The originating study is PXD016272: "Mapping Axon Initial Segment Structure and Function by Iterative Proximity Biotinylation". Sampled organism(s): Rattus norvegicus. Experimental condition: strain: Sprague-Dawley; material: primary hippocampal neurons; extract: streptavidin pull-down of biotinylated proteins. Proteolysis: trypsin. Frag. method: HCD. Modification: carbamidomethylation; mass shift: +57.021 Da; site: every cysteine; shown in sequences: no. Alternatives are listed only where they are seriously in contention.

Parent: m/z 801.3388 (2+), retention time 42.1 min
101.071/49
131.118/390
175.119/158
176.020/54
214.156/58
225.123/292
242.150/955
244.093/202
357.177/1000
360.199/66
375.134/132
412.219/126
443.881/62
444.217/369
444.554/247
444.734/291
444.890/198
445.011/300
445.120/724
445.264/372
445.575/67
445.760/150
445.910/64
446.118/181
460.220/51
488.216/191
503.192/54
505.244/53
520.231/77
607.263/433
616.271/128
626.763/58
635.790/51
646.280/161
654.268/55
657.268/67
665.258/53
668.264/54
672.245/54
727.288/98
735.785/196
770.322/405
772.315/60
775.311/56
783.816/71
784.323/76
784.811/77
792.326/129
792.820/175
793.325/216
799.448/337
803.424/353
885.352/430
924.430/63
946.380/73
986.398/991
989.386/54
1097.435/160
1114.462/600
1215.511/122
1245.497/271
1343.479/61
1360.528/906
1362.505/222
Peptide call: LQDMQTDYSCNAR
Confidence: 0.99
Not ruled out: none found
Calculated monoisotopic mass: 1600.6610 Da
Error: +1.3 ppm
Organism: Rattus norvegicus
Measured neutral mass: 1600.663 Da
Specificity: one end was not made by the enzyme
Fragment ions:
  101.071 imm. Q
  175.119 y1+
  214.156 a2+
  225.123 b2-NH3+
  242.150 b2+
  244.093 QD internal
  357.177 b3+
  360.199 y3+
  375.134 QDM internal
  460.220 a4+
  488.216 b4+
  503.192 QDMQ internal
  520.231 y4+
  607.263 y5+
  616.271 b5+
  735.785 y12-H2O++
  770.322 y6+
  792.326 p-H2O++
  792.820 p-NH3++
  793.325 p-NH3++ isotope
  885.352 y7+
  986.398 y8+
  1097.435 y9-NH3+
  1114.462 y9+
  1245.497 y10+
  1360.528 y11+